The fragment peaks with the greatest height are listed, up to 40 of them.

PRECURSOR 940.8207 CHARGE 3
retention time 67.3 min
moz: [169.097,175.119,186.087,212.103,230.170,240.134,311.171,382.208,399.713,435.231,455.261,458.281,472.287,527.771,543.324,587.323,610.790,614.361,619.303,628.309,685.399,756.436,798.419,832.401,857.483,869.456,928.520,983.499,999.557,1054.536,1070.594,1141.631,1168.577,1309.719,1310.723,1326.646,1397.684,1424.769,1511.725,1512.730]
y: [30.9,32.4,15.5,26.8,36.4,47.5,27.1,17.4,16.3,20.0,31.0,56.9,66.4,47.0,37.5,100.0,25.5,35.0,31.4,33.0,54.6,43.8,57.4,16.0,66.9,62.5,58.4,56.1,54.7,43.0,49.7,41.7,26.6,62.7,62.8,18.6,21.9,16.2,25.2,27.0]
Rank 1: [+229.1629]-LDEPNANANSAANPAAAAATAAAAPVTR (0.99)
Calculated monoisotopic mass: 2819.4365 Da
Mass error: +1.3 ppm
Matched intensity: 87%
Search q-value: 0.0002
Observed mass: 2819.440 Da
Labelled peaks:
ion	m/z
b3	587.323
y9	857.483
y4	472.287
y15 iso1	1310.723
y15	1309.719
b6	869.456
y10	928.520
b5	798.419
b2	458.281
b7	983.499
y11	999.557
y7	685.399
y12	1070.594
internal PAA	240.134
y8	756.436
b8	1054.536
y13	1141.631
y5	543.324
cleaved tag	230.170
y6	614.361
y1	175.119
y4-NH3	455.261
internal PA	169.097
internal PAAA	311.171
b13 iso1	1512.730
internal PN	212.103
b9	1168.577
b13	1511.725
b12	1397.684
b11	1326.646
internal PAAAA	382.208
internal NA	186.087

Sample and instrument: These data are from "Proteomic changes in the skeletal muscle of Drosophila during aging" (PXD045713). Sample from Drosophila melanogaster. Sample conditions: run type: fraction series; strain: w1118; material: thorax (skeletal muscle), male; mixed conditions: age 1 week and 8 weeks; fraction: 8. The enzyme used for digestion was trypsin. Note that the data were acquired on Orbitrap Fusion with HCD fragmentation.